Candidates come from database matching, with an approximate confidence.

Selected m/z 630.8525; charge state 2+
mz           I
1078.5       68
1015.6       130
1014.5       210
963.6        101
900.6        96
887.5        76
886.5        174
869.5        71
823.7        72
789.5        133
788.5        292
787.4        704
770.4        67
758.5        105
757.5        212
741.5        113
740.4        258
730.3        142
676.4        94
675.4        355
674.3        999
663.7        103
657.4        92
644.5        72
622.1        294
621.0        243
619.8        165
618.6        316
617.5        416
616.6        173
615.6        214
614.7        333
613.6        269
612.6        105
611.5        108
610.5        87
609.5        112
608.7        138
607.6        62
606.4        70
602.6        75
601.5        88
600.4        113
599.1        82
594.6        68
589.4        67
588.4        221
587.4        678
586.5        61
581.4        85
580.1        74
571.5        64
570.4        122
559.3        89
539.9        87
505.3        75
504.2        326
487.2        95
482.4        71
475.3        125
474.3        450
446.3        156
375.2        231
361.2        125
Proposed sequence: VFNIIGLENNK, 0.99
Molecular formula: C57H93N15O17; Calculated mass: 1259.6874 Da
Assigned peaks:
b3: 361.2
y3: 375.2
a4: 446.3
b4: 474.3
b4 isotope: 475.3
y4-NH3: 487.2
y4: 504.2
y4 isotope: 505.3
b5-NH3: 570.4
y10^2: 581.4
b5: 587.4
b5 isotope: 588.4
y5: 617.5
precursor-H2O^2: 622.1
b6: 644.5
y6: 674.3
y6 isotope: 675.4
b7-NH3: 740.4
b7-NH3 isotope: 741.5
b7: 757.5
b7 isotope: 758.5
y7-NH3: 770.4
y7: 787.4
y7 isotope: 788.5
b8-NH3: 869.5
b8: 886.5
b8 isotope: 887.5
y8: 900.6
y9: 1014.5
y9 isotope: 1015.6

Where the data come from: The study covers Streptococcus agalactiae FSL S3-026 and Streptococcus dysgalactiae subsp. equisimilis SK1249. Proteins were proteolysed with trypsin. Fragment masses are of low resolution, good to about 0.5 m/z.